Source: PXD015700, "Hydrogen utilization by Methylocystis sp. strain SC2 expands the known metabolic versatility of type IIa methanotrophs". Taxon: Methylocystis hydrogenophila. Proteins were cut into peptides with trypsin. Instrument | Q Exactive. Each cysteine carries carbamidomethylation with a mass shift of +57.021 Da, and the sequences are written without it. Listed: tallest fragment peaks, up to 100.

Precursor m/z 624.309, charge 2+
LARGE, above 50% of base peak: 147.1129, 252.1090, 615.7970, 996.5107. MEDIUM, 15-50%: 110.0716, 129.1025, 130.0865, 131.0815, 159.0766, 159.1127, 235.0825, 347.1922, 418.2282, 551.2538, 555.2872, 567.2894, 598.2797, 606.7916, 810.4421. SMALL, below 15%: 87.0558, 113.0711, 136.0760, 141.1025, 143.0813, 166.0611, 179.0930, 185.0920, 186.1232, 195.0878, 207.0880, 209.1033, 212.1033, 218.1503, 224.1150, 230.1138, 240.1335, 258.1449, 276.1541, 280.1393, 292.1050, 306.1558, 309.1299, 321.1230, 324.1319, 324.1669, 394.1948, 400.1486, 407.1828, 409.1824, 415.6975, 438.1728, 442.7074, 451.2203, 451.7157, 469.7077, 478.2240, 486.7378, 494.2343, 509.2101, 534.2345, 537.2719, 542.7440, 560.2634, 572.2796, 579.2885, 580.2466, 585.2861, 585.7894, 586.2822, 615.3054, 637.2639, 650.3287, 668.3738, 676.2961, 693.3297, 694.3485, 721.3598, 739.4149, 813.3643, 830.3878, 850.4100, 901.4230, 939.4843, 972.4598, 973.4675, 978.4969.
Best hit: NHGEAAIHAAEK, probability 99%
Explained intensity: 76%
Ion assignments:
a1: 87.06
immonium H: 110.07
y1-18: 129.10
y1-17: 130.09
int(AA): 143.08
y1: 147.11
int(HG): 195.09
int(HA): 209.10
a2: 224.12
b2-17: 235.08
b2: 252.11
y2-18: 258.14
y2: 276.15
int(HAA): 280.14
b3-17: 292.11
b3: 309.13
int(HGE): 324.13
y3: 347.19
b8-17(2+): 407.18
int(HAAE): 409.18
b8(2+): 415.70
y4: 418.23
b4: 438.17
b9-17(2+): 442.71
b9(2+): 451.22
b10-17(2+): 478.22
b10(2+): 486.74
b5: 509.21
y5-18: 537.27
b11-17(2+): 542.74
b11(2+): 551.25
y5: 555.29
y11(2+): 567.29
b6: 580.25
prec-18(2+): 615.31
prec-17(2+): 615.80
y6: 668.37
b7-17: 676.30
b7: 693.33
y7: 739.41
y8: 810.44
b8-17: 813.36
b8: 830.39
b9: 901.42
y9: 939.48
b10: 972.46
y10-18: 978.50
y10: 996.51